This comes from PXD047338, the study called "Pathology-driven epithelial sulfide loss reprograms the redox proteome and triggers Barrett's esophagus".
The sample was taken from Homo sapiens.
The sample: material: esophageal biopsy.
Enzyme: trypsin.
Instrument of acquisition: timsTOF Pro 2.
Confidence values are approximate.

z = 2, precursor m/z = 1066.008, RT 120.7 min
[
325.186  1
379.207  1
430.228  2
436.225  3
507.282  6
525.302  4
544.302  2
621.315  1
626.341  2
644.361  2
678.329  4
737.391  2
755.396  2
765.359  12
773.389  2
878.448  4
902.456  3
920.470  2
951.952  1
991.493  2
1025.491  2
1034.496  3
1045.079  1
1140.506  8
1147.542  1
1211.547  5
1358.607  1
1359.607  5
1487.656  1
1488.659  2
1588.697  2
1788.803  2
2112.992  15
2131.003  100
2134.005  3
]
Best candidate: AGTLSITEFADM(+15.99)LSGNAGGFR - 0.99
Modifications: oxidation on M12
Chemical formula: C91H143N25O32S
Bond coverage: 14 of 20
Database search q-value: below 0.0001
From protein: Plectin (PLEC, Q15149)
Precursor neutral mass: 2130.001 Da
Peaks accounted for: 2131.003: parent; 765.359: y8; 1140.506: y11; 1211.547: y12; 678.329: y7; 878.448: y9; 525.302: b6-18; 902.456: b9-18; 436.225: y4; 1588.697: y15; 430.228: b5; 1788.803: y17; 773.389: b8; 920.470: b9; 991.493: b10; 755.396: b8-18; 1025.491: y10; 644.361: b7; 626.341: b7-18; 1147.542: y12-64; 1358.607: y13; 621.315: y6; 379.207: y3; 1487.656: y14; 325.186: b4-18